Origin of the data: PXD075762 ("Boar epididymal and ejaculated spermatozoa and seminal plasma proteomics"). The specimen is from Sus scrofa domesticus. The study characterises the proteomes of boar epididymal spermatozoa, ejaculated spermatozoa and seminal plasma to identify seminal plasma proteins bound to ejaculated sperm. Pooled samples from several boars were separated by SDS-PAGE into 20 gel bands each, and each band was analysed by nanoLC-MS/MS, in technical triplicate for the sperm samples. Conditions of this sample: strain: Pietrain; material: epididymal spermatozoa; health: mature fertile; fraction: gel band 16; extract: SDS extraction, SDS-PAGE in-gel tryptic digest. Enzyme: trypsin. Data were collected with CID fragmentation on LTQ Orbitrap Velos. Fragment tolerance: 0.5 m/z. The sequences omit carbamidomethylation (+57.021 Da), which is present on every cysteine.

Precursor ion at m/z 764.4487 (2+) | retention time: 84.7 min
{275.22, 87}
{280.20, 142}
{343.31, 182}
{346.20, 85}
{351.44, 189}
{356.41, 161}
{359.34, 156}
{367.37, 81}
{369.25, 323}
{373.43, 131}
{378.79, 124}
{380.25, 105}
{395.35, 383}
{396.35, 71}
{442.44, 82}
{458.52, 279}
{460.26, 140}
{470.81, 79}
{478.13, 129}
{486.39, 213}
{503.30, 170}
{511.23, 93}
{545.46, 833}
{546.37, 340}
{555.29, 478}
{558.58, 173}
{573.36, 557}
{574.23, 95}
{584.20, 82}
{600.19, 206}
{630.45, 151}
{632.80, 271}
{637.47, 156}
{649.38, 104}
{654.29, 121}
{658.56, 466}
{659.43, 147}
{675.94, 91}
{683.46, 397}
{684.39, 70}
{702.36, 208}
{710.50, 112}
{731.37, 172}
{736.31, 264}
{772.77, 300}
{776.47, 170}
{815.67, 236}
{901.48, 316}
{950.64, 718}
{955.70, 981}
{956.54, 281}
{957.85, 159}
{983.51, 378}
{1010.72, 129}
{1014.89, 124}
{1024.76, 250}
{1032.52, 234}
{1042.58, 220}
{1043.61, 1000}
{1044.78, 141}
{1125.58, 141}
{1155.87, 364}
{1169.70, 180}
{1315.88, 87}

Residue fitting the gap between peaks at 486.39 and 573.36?
The residue matching the gap of 86.97 is serine (S), residue mass 87.03.

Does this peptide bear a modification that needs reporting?
No reportable modification.

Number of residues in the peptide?
It has 14 residues.

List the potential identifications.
{"VLCLSPSLLSVLAR": "99%"}

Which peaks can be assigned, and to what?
[(359.34, "y3"), (373.43, "b3"), (458.52, "y4"), (486.39, "b4"), (545.46, "y5"), (546.37, "y5 M+1"), (555.29, "b5-H2O"), (573.36, "b5"), (574.23, "b5 M+1"), (658.56, "y6"), (659.43, "y6 M+1"), (955.70, "y9"), (956.54, "y9 M+1"), (983.51, "b9"), (1024.76, "y10-H2O"), (1042.58, "y10"), (1155.87, "y11"), (1169.70, "b11"), (1315.88, "y12")]

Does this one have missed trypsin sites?
Count: 0.

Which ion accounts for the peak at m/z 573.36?
The ion b5 gives the peak at m/z 573.36; it corresponds to the first 5 residues (VLCLS), charge 1+.

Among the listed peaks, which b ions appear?
b3, b4, b5, b9 and b11.